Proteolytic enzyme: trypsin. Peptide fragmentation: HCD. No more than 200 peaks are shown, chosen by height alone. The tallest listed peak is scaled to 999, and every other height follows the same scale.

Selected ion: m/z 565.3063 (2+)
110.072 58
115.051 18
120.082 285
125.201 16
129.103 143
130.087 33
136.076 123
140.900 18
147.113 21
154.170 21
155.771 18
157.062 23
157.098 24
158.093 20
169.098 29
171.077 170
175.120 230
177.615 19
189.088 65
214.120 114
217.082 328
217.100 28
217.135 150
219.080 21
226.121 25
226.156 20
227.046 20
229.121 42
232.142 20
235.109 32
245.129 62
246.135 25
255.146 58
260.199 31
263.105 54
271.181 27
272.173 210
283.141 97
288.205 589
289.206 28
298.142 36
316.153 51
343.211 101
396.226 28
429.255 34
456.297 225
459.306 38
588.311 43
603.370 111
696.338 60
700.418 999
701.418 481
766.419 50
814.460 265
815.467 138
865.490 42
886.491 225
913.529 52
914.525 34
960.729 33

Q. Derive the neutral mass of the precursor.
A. 1128.598 Da, where the mass equals 2 times (m/z − 1.00728).

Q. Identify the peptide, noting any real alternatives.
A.
1) TDVNPFLAPR, 99%

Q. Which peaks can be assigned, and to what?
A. 175.12 = y1; 272.17 = y2; 343.21 = y3; 456.30 = y4; 603.37 = y5; 700.42 = y6; 814.46 = y7; 913.53 = y8; 217.08 = b2; 316.15 = b3; 158.09 = y1-NH3; 255.15 = y2-NH3; 298.14 = b3-H2O; 189.09 = a2; 169.10 = AP internal; 214.12 = VN internal; 217.14 = PF-CO internal; 245.13 = PF internal; 429.26 = PFLA internal; 120.08 = immonium F; 246.14 = PF internal 13C; 701.42 = y6 13C; 815.47 = y7 13C; 914.53 = y8 13C

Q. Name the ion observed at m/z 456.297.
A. What appears at m/z 456.297 is y4, namely the last 4 residues (LAPR), charge 1+.